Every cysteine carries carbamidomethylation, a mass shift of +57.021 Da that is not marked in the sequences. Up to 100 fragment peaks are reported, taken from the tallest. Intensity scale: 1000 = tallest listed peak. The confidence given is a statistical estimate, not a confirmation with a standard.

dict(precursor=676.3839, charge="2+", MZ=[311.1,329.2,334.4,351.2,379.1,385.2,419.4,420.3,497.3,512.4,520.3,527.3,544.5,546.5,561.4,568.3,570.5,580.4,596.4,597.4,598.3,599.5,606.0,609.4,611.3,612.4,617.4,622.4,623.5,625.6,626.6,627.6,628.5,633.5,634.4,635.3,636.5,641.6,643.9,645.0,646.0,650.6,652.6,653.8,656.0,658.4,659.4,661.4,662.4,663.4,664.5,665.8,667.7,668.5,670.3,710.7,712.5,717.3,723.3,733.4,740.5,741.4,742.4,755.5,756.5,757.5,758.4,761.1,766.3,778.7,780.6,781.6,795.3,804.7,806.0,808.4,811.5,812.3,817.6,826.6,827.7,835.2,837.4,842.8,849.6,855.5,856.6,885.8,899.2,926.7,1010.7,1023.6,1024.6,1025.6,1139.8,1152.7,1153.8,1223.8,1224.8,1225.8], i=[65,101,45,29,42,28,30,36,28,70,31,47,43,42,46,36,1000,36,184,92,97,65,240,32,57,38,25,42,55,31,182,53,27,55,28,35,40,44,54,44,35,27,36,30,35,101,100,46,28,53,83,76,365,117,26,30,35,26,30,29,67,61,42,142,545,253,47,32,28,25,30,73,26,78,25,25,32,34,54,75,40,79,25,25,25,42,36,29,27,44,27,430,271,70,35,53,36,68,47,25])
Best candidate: KAEPAVPLTAAQR
Match confidence: very high, 99%
Next best: -
Mods: none
Theoretical neutral mass: 1350.7619 Da
Bond coverage: 8 of 12
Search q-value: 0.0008
Source protein: J domain-containing protein (CHLRE_16g671329v5, A0A2K3CTZ1)
Location: 18-30
Species: Chlamydomonas reinhardtii
Residues whose order the peaks leave open: T9-R13
Marked peaks: 546.5 -> y5 | 659.4 -> y6 | 756.5 -> y7 | 855.5 -> y8 | 926.7 -> y9 | 1023.6 -> y10 | 1152.7 -> y11 | 1223.8 -> y12 | 329.2 -> b3 | 497.3 -> b5 | 596.4 -> b6 | 311.1 -> b3-H2O | 667.7 -> precursor-H2O++ | 597.4 -> b6 isotope | 757.5 -> y7 isotope | 1024.6 -> y10 isotope | 1153.8 -> y11 isotope | 1224.8 -> y12 isotope

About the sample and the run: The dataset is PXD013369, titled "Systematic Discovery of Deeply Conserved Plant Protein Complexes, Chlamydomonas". The sample analysed here came from Chlamydomonas reinhardtii. The sample: run type: fraction series; strain: UTEX 2337 (cell wall-less); material: whole cells; extract: nuclear extract (CelLytic PN kit); method: size exclusion fractionation (BioSep-SEC-s4000), Orbitrap Fusion; fraction: 34. Digestion protease: trypsin. Fragments were measured at unit resolution, so match them within 0.5 m/z.